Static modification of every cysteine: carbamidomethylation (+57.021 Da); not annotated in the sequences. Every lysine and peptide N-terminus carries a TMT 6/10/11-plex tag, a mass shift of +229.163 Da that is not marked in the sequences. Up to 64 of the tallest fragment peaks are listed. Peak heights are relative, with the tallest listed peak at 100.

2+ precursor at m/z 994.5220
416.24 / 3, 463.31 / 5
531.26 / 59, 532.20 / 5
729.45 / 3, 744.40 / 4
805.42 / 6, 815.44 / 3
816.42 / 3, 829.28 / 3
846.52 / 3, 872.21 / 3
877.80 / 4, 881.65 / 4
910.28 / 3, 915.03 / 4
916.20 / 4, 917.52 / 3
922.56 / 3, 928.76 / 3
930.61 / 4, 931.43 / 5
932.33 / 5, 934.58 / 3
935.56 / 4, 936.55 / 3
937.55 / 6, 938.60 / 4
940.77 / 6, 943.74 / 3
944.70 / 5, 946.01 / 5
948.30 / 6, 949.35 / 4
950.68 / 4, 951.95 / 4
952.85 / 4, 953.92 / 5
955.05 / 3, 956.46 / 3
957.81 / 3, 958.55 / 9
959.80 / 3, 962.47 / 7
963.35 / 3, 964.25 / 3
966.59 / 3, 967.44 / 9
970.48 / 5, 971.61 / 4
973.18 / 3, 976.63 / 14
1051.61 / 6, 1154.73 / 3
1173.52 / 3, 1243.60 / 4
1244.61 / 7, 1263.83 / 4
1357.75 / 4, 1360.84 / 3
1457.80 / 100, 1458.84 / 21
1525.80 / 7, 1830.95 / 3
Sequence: GEDPPPDIFAAADSK
Est. probability: 0.98
Calculated monoisotopic mass: 1987.0304 Da
Precursor error: -0.5 ppm
Explained intensity: 51%
Backbone bonds with an ion: 6 of 14
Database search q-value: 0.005
From protein: AT-rich interactive domain-containing protein 1A (Arid1a, A2BH40)
Protein positions: 1111-1125
Stretches of unproven order: G1-E2, P6-D7, I8-D13, S14-K15
Fragment matches: 416.24: b(2), 463.31: y(2), 531.26: b(3), 532.20: b(3) 13C, 729.45: y(12)++, 805.42: b(6)-NH3, 937.55: b(7), 1051.61: y(8), 1263.83: y(10), 1360.84: y(11), 1457.80: y(12), 1458.84: y(12) 13C, 1525.80: b(13)

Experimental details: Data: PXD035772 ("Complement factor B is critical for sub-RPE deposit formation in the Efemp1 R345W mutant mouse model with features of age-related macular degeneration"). This one is from Mus musculus. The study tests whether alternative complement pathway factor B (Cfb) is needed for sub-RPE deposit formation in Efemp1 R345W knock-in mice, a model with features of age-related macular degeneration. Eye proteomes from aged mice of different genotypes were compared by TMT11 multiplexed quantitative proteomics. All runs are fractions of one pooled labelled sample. Digestion protease: trypsin. Fragment spectra were generated by CID and measured on Orbitrap Fusion Lumos. Fragments were measured at unit resolution, so match them within 0.5 m/z.